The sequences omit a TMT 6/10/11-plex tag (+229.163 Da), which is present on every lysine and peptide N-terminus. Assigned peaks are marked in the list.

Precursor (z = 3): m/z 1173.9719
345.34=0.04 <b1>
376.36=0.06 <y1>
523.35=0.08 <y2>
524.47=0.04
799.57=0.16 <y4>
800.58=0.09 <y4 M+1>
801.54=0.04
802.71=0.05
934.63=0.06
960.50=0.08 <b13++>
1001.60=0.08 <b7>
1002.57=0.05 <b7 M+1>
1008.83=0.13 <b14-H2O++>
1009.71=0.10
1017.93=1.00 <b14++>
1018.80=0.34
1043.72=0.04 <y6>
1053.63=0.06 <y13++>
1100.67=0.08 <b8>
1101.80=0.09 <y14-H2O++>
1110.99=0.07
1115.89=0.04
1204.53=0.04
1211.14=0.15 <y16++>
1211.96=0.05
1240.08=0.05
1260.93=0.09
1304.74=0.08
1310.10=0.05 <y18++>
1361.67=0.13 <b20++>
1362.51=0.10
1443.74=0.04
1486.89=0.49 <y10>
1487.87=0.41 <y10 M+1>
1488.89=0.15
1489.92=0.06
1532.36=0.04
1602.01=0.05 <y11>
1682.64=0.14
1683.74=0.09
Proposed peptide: DLTQNTVVSINFKDPQFAEDYIFK
How sure: firm
Alternative assignments: -
Theoretical neutral mass: 3518.8906 Da
Mass error: +0.9 ppm
Share of listed intensity explained: 66%
Cleavages seen: 11 of 23
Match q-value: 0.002
Source protein: 5'-3' exoribonuclease 2 (XRN2, Q9H0D6)
Residues: 744-767
Precursor neutral mass: 3518.894 Da
Residues whose order the peaks leave open: L2-T6, S9-N11, F12-K13, P15-A18, E19-D20, Y21-I22

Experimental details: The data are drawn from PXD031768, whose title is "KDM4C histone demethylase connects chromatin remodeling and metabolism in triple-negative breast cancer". Sample organism: Homo sapiens. Sample conditions: extract: KDM4C chromatin immunoprecipitation (RIME). Protease used: trypsin. Tandem mass spectra were obtained on LTQ Orbitrap Velos by means of CID fragmentation. Fragments were measured at unit resolution, so match them within 0.5 m/z.